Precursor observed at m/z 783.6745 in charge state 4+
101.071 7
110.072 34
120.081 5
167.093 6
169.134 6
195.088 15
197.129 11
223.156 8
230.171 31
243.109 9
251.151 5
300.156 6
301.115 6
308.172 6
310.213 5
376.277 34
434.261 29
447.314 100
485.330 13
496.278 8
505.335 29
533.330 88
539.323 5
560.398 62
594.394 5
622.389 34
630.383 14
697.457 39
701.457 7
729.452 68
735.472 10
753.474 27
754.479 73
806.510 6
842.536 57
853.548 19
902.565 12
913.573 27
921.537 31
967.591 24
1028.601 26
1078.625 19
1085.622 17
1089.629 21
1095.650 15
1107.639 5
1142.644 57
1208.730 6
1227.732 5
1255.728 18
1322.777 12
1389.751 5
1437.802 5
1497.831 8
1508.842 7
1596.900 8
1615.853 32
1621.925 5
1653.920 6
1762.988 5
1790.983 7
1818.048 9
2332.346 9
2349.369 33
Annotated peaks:
902.565 y_6
1389.751 y_11
1615.853 y_13
485.330 b_3
622.389 b_4
735.472 b_5
806.510 b_6
921.537 b_7
1107.639 b_9
1089.629 b_9-H2O
594.394 a_4
110.072 imm H
120.081 imm F
230.171 whole tag
Proposed peptide: [+229.1629]-VGVHIADVSYFVPEGSDLDK[+229.1629]VAAER
Confidence: high
Chemical formula: C135[13C]8H225N33[15N]2O43 | Calculated mass: 3130.6705 Da | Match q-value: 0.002 | Protein's organism: Homo sapiens | Residues the ladder does not order: V1-V3, V8-S9, Y10-V12, P13-E14, G15-D19, K20-R25

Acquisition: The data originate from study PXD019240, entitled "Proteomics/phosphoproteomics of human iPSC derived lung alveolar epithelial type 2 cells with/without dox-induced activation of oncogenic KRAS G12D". Organism(s): Homo sapiens. Sample conditions: strain: iPSC line with NKX2-1 GFP and SFTPC tdTomato reporters; material: iPSC-derived alveolar epithelial type 2 cells; genotype: doxycycline-inducible KRAS G12D in AAVS1; extract: whole proteome; tmt mix: doxycycline vs vehicle. The digestion used trypsin. The peptides were measured on Q Exactive HF-X. The peak lists were processed by MaxQuant, which moves fragments of known charge to their 1+ m/z.